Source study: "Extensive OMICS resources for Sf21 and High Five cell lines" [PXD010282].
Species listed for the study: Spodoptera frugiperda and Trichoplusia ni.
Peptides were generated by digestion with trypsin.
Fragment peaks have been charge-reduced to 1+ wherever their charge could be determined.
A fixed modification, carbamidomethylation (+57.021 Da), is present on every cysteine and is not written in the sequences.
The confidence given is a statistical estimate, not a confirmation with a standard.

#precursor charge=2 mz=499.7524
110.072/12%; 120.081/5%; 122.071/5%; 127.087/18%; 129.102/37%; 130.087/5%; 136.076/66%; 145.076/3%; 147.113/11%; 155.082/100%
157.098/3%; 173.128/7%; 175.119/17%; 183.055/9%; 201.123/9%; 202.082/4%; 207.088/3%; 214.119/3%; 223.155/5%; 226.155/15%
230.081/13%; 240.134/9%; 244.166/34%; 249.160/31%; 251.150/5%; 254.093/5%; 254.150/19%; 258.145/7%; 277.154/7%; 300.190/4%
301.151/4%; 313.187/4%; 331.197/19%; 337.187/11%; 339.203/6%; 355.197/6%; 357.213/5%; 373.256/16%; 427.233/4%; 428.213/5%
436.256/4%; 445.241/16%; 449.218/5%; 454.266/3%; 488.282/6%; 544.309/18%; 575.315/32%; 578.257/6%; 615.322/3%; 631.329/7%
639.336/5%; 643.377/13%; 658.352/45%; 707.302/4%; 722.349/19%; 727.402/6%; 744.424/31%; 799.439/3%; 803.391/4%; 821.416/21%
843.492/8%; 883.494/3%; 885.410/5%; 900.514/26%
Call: LYM(ox)SDVVR
P(correct): 99%
Elemental formula: C43H71N11O14S; Bond coverage: 6 of 7; Stretches of unproven order: none
Assignments: {"Y immonium": 136.076, "y6-CH4SO+": 658.352, "y5+": 575.315, "a2+": 249.160, "y7-CH4SO+": 821.416, "y6+": 722.349, "y1+": 175.119, "y3+": 373.256, "b2+": 277.154, "y4+": 488.282, "y7+": 885.410, "b6-H2O+": 707.302}